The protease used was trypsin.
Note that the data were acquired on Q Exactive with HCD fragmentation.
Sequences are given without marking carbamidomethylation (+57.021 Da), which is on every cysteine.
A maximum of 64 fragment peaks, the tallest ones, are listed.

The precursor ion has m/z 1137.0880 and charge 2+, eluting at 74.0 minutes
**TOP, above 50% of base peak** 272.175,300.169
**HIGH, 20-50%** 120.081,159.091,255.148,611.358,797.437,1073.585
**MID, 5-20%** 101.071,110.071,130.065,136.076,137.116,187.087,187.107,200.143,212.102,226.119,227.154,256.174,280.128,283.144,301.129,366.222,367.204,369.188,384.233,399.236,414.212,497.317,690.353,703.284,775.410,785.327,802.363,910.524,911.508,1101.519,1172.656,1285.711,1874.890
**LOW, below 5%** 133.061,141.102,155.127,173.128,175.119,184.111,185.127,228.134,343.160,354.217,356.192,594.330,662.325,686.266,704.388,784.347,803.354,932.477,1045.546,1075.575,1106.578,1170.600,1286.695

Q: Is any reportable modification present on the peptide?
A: Yes, it bears a heavy SILAC label on K19.

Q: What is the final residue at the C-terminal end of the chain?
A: Lysine [K].

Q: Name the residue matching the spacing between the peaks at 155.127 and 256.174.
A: Gap of 101.047 observed, consistent with residue mass 101.048 for threonine (T).

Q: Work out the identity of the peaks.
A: 155.127: y1 | 256.174: y2 | 384.233: y3 | 497.317: y4 | 611.358: y5 | 797.437: y6 | 910.524: y7 | 1073.585: y8 | 1172.656: y9 | 300.169: b2 | 399.236: b3 | 1101.519: b10 | 137.116: y1-H2O | 366.222: y3-H2O | 367.204: y3-NH3 | 594.330: y5-NH3 | 272.175: a2 | 187.107: internal VS | 228.134: internal NL | 301.129: internal WN | 343.160: internal DNL | 356.192: internal NLQ | 414.212: internal IWN | 101.071: imm(Q) | 136.076: imm(Y) | 159.091: imm(W)

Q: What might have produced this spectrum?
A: WIVSGSEDNLVYIWNLQTK[Label:13C(6)15N(2)] [99%]

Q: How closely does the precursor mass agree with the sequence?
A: The deviation from the calculated m/z of 1137.0882 is -0.2 ppm.

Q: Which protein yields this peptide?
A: WD repeat-containing protein 5B (WDR5B, Q86VZ2), residues 269 to 287; it is shared, with other genes numbering 1.